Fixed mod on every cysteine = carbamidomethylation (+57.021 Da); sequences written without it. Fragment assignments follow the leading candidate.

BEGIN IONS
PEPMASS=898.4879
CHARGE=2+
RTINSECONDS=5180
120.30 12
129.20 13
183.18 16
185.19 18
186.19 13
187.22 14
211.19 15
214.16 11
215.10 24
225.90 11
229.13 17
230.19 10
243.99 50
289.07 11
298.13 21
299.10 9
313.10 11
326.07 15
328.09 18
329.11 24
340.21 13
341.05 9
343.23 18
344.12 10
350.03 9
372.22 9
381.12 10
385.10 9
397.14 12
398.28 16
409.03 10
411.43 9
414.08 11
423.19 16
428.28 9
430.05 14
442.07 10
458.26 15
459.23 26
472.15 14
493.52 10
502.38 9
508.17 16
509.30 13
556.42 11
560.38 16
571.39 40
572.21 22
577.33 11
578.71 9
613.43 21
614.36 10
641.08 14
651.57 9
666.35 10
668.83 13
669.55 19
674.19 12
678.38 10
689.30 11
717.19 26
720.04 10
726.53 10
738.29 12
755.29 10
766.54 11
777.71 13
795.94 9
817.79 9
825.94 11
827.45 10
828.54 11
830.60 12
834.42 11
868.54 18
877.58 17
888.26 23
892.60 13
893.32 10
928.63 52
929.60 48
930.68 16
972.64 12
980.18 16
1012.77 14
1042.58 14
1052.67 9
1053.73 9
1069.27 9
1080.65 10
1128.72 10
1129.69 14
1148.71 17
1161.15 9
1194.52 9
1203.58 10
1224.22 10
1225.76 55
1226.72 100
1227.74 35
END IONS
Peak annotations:
* 129.20 = y_1-H2O
* 211.19 = b_2-H2O
* 229.13 = b_2
* 502.38 = y_4
* 571.39 = b_5
* 613.43 = y_11(2+)
* 755.29 = b_7
* 868.54 = b_8
* 928.63 = y_8
* 1080.65 = b_10
* 1128.72 = y_10
* 1225.76 = y_11
Best hit: IDVNEPSIPDTIEILK [0.99]
Modifications: none
Calculated mass: 1794.9615 Da
Matched intensity: 17%
Bond coverage: 7 of 15
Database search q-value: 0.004
Source protein: ATP-dependent Clp protease ATP-binding subunit ClpA (clpA, A0A1S1P5W2)
Position in protein: 358-373

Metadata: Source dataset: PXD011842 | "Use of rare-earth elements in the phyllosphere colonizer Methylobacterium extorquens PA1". The specimen is from Methylorubrum extorquens PA1. Experimental condition: strain: PA1; material: bacterial cells. Proteins were digested with trypsin. Fragmentation: HCD; instrument: Orbitrap Fusion. Fragment tolerance: 0.5 m/z.